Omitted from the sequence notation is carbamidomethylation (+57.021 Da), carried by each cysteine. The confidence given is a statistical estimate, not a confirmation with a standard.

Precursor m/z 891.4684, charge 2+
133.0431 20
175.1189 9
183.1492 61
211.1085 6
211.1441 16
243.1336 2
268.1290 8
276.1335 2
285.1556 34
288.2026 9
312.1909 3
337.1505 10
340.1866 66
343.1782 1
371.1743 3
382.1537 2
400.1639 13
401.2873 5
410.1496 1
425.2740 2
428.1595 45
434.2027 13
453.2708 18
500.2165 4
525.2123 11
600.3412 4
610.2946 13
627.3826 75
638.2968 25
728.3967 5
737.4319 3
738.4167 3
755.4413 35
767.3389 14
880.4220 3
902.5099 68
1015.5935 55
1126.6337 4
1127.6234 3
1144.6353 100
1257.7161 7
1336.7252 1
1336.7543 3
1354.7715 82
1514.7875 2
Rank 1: LN(-nh3)GCPIELFQPEILR 75%
Observed mass: 1780.922 Da
Fragment matches: 133.0431: immonium C(cam), 175.1189: y1, 183.1492: internal-PI-28, 211.1085: b2, 211.1441: internal-PI, 243.1336: internal-IE, 268.1290: b3, 276.1335: internal-FQ, 288.2026: y2, 340.1866: internal-PIE, 371.1743: internal-CPI, 400.1639: a4, 401.2873: y3, 410.1496: b4-18, 428.1595: b4, 453.2708: internal-PIEL, 500.2165: internal-CPIE, 525.2123: b5, 600.3412: internal-PIELF, 627.3826: y5, 638.2968: b6, 728.3967: internal-PIELFQ, 737.4319: y6-18, 738.4167: y6-17, 755.4413: y6, 767.3389: b7, 880.4220: b8, 902.5099: y7, 1015.5935: y8, 1126.6337: y9-18, 1144.6353: y9, 1257.7161: y10, 1336.7543: y11-18, 1354.7715: y11

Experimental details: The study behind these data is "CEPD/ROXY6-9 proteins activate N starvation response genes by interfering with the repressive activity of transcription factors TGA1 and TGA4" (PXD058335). The sample was sourced from Arabidopsis thaliana. The sample: strain: Col-0; material: root; treatment: biotin 150 µM, 1 h; extract: streptavidin pull-down of biotinylated proteins. Protease used: trypsin. Spectra from Q Exactive HF. The peak lists were processed by MaxQuant, which moves fragments of known charge to their 1+ m/z.